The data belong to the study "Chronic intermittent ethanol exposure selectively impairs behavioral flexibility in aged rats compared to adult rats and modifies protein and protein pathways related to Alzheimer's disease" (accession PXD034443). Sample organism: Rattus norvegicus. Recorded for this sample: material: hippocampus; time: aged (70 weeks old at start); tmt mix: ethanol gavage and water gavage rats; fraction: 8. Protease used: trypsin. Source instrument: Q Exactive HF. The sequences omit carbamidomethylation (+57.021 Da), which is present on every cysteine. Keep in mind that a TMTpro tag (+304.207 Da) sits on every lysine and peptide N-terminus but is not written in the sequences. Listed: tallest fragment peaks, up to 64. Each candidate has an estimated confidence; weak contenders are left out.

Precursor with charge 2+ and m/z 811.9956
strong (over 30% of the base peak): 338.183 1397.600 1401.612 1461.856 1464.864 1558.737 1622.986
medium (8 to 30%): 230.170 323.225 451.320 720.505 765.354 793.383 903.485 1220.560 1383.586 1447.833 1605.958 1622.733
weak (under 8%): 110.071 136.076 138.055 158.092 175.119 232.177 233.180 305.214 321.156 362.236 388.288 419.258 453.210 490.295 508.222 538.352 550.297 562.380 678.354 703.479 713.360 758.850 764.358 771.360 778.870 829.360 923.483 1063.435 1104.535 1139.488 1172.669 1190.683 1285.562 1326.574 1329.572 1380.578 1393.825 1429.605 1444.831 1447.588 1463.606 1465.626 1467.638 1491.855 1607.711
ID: unassigned
Measured neutral mass: 1621.977 Da